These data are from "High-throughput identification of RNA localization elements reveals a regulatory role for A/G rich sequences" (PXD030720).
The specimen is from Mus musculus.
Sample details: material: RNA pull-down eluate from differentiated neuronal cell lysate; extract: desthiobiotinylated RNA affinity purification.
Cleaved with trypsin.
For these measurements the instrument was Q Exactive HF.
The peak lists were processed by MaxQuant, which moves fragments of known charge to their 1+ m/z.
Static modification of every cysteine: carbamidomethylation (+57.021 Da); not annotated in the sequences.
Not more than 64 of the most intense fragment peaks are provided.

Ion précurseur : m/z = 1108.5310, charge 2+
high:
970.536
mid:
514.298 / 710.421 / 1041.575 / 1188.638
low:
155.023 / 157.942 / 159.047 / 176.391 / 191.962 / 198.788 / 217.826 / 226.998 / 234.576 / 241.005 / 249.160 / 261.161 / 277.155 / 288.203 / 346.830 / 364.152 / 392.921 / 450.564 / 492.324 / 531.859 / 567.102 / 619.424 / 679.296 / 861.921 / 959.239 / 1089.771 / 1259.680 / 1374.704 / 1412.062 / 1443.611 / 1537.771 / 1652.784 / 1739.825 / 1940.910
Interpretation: LYAESDYDAFAPYPVPEIR
Assignment confidence: firm, 99%
Monoisotopic mass: 2215.0474 Da
Intensity explained: 82%
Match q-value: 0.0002
From protein: Probable ATP-dependent RNA helicase DHX34 (Dhx34, Q9DBV3)
Protein positions: 505-523
Protein's organism: Mus musculus
Observed mass: 2215.047 Da
Order not shown by the fragments: L1-Y2, A3-E4, P12-Y13, P14-V15, P16-E17, I18-R19
Peak labels:
a_2 249.16
b_2 277.16
y_2 288.20
YAE internal 364.15
y_4 514.30
b_6 679.30
y_6 710.42
y_8 970.54
y_9 1041.58
y_10 1188.64
y_11 1259.68
y_12 1374.70
y_13 1537.77
y_14 1652.78
y_15 1739.83